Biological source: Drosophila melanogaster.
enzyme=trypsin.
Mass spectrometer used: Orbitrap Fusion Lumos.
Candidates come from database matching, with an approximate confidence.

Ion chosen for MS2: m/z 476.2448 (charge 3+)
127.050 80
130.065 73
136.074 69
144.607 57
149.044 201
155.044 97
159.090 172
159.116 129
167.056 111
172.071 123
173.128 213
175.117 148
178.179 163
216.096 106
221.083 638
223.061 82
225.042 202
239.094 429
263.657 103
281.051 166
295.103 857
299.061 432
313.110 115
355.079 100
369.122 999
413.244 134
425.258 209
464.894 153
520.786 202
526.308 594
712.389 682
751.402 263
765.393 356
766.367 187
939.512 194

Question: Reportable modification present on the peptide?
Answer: No.

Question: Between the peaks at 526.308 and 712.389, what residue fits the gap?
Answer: It works out to 186.081, which fits tryptophan (W) (residue mass 186.079).

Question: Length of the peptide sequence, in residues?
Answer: Residues: 12.

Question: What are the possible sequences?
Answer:
  GNNTTNLWTHLR, secure

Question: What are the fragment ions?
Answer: y1 at 175.117, y2^2 at 144.607, y3 at 425.258, y4 at 526.308, y4^2 at 263.657, y5 at 712.389, y6^2 at 413.244, y7 at 939.512, y8^2 at 520.786, b2 at 172.071, b2-17 at 155.044, W immonium at 159.090

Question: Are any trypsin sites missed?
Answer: No site was missed.

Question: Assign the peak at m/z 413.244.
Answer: At m/z 413.244 the ion is y6^2, which denotes the last 6 residues (LWTHLR), charge 2+.

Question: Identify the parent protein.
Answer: Boundary element associated factor (BEAF-32, Q94513), residues 43 to 54.